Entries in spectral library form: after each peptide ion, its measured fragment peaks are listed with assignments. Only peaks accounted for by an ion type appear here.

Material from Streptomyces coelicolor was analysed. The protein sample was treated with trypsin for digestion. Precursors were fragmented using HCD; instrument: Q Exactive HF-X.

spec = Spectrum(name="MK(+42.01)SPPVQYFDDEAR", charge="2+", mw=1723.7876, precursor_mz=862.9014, mz=[104.053, 126.091, 157.097, 169.133, 175.119, 185.092, 197.128, 246.156, 258.144, 264.134, 282.144, 285.125, 294.181, 302.153, 325.187, 371.174, 375.198, 381.213, 389.184, 422.239, 490.225, 605.251, 620.285, 668.811, 752.321, 915.382, 1026.415, 1043.442, 1142.512, 1239.563, 1336.616, 1423.647], rel_int=[231, 611, 122, 60, 76, 83, 43, 175, 75, 45, 30, 42, 70, 434, 50, 33, 157, 28, 328, 64, 159, 55, 87, 1000, 115, 196, 56, 143, 89, 258, 299, 256], ann=["imm(M)", "imm(K(ac)-NH3)", "int(SP-CO)", "int(PV-CO)", "y1", "int(SP)", "int(PV)", "y2", "int(K(+42.01)S)", "int(SPP-H2O)", "int(SPP)", "b2-NH3", "int(PPV)", "b2", "int(PVQ)", "b3-H2O", "y3", "int(SPPV)", "b3", "int(PPVQ)", "y4", "y5", "y10(2+)", "y11(2+)", "y6", "y7", "y8-NH3", "y8", "y9", "y10", "y11", "y12"])
ID confidence: secure